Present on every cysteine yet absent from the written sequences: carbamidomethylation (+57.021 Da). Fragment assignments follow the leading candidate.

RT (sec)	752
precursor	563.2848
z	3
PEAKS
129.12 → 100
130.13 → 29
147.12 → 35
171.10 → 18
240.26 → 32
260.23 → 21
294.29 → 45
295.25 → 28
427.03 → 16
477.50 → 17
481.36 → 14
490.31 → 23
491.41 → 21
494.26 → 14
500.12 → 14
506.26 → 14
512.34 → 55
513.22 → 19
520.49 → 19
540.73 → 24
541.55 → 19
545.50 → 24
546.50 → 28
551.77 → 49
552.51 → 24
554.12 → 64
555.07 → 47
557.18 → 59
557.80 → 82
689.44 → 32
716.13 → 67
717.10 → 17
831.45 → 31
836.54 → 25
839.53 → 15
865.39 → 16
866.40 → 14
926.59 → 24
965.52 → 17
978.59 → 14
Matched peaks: 490.31 -> y4+ | 689.44 -> y6+ +QA | 836.54 -> y7+ +F | 965.52 -> y8+ +E | 551.77 -> y9++ +H | 716.13 -> y12++ +AEK | 520.49 -> y13+++ +K | 427.03 -> b7++ | 240.26 -> b2-H2O+
Peptide matches: {"EKAEKHEFQAEVSR": "90%"}
PTMs: none
Elemental formula: C72H114N22O25
Calculated monoisotopic mass: 1686.8325 Da
Matched intensity: 23%
Bonds covered: 7 of 13
Order not fixed by the main ion series: A3-K5, Q9-A10, E11-R14

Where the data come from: The biological source of the sample is Exaiptasia diaphana. Conditions of this sample: material: host tissue fraction (symbionts removed). Cleaved with trypsin. Note that the data were acquired on Orbitrap Fusion Lumos with HCD fragmentation. Low-resolution MS/MS; allow 0.5 m/z on fragment masses.